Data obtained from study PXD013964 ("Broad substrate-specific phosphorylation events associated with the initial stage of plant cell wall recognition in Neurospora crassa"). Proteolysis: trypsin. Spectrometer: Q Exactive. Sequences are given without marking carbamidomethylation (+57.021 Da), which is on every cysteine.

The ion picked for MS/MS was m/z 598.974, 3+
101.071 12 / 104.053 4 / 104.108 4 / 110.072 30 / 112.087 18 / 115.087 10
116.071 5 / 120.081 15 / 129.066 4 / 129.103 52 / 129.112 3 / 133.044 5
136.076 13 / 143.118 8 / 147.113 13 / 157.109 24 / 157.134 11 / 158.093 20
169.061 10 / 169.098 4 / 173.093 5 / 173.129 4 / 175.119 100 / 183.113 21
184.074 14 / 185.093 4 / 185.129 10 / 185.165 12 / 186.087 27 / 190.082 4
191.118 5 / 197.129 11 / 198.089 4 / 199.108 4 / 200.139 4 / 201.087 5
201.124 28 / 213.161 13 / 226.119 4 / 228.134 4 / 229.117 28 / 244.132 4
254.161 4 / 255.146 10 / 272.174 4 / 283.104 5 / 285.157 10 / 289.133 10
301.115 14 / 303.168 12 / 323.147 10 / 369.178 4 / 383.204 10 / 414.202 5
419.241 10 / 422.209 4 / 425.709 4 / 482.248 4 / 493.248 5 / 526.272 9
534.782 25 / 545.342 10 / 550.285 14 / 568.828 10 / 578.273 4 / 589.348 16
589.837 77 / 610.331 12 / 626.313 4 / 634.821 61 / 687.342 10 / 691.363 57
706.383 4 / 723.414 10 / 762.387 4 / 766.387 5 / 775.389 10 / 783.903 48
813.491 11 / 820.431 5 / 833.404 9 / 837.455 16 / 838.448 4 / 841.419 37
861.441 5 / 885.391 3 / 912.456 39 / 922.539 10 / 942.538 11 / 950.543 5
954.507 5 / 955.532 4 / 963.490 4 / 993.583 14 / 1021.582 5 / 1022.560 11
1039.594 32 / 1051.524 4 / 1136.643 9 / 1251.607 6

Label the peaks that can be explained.
y1 +R (175.119), y3 +IM (419.241), y4 +M (550.285), y5 +H (687.342), y7 +PQ (912.456), y8(2+) +R (534.782), y10(2+) +AE (634.821), y11(2+) +I (691.363), y13(2+) +GQ (783.903), y14(2+) +D (841.419), b2 +LD (229.117), b4 +GQ (414.202), y1-18 (157.109), y1-17 (158.093), y2-17 (289.133), y8-17 (1051.524), y8-17(2+) (526.272), y10-17 (1251.607), y10-17(2+) (626.313), y13-17(2+) (775.389), b9-17 (963.490), b9-17(2+) (482.248), a2 (201.124), int(IA-28) (157.134), int(AE-28) (173.093), int(IA) (185.129), int(GQ) (186.087), int(AE) (201.087), int(PQ) (226.119), int(RP) (254.161), int(DGQ) (301.115), int(ERP) (383.204), imm(Q) (101.071), imm(M) (104.053), imm(H) (110.072), imm(R-17) (112.087), imm(R) (129.112)

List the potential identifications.
LDGQIAERPQHMIMR
Estimated confidence: 99%

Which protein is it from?
Ribonucleoside-diphosphate reductase large chain (rnr-1, Q9UW15), residues 159 to 173.

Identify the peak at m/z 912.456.
The peak at m/z 912.456 is the ion y7, which here means the last 7 residues (PQHMIMR), charge 1+.

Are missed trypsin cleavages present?
None.

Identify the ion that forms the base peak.
m/z 175.119 is due to y1, that is, the last residue (R), charge 1+.